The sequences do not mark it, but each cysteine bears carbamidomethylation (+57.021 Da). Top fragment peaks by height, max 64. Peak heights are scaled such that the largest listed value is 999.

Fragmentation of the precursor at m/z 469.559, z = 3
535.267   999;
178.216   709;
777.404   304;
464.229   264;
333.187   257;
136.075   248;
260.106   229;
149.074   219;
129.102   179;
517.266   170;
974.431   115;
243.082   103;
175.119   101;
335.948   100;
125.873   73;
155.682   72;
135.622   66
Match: MQANNAK[GG]AMSAR
Estimated probability: 99%
Theoretical neutral mass: 1405.6555 Da; Order taken from the database: M1-Q2, A3-A6, S10-A11
What each peak is: 175.12 is y1 | 243.08 is b2-NH3 | 260.11 is b2 | 333.19 is y3 | 464.23 is y4 | 535.27 is y5 | 777.40 is y6

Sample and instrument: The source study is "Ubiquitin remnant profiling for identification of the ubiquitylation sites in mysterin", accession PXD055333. This one is from Homo sapiens. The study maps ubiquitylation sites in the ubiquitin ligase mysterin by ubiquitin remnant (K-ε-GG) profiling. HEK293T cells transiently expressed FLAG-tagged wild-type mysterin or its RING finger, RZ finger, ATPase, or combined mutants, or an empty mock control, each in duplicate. Experimental condition: strain: HEK293T; material: cells; genotype: mysterin wild type overexpression; extract: K-ε-GG ubiquitin remnant peptide enrichment. Digestion of the proteins employed trypsin. Instrument used: Orbitrap Fusion Lumos. Fragmentation used: HCD.